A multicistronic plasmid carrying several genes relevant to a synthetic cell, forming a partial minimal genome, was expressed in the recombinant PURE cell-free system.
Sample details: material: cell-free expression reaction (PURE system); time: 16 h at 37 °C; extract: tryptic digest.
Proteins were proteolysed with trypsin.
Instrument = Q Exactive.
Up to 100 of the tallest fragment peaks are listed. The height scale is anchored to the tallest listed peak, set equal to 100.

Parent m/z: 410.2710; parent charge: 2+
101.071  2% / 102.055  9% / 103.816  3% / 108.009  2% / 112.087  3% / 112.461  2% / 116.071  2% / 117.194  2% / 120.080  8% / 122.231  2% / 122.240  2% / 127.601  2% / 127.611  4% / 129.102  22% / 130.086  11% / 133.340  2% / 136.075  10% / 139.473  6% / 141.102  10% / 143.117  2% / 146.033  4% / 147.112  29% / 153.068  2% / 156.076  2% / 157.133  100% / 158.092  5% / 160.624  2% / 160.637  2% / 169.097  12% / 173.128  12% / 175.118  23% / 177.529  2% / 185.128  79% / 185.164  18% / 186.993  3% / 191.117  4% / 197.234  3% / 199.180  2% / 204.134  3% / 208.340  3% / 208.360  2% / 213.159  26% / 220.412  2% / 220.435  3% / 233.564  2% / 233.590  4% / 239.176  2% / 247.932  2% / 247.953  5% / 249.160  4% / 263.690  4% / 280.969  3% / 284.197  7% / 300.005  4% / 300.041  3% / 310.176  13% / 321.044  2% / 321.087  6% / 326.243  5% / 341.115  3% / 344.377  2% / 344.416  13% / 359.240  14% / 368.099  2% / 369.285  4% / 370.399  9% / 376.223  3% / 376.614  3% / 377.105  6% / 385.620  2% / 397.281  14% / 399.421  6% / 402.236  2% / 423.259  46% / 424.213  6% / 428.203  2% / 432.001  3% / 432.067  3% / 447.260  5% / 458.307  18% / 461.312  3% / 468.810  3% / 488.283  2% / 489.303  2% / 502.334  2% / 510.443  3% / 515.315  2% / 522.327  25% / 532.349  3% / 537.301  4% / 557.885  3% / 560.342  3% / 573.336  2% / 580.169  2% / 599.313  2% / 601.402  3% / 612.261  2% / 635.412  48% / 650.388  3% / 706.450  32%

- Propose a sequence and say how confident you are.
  {"IALVLYK": "confident, 99%"}

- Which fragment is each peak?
  y1-H2O at 129.10; y1-NH3 at 130.09; Y immonium at 136.08; y1 at 147.11; a2 at 157.13; b2 at 185.13; int. LV-CO at 185.16; int. LV at 213.16; int. ALV at 284.20; y2 at 310.18; int. LVL at 326.24; a4 at 369.29; int. VLY at 376.22; b4 at 397.28; y3 at 423.26; int. LVLY at 489.30; y4 at 522.33; y5 at 635.41; y6 at 706.45

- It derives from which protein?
  Large ribosomal subunit protein uL2 (rplB, P60424, Escherichia coli), residues 91 to 97.

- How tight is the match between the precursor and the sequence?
  +1.1 ppm, based on a calculated m/z of 410.2706.

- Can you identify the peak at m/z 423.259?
  m/z 423.259, ion y3, the last 3 residues (LYK), charge 1+.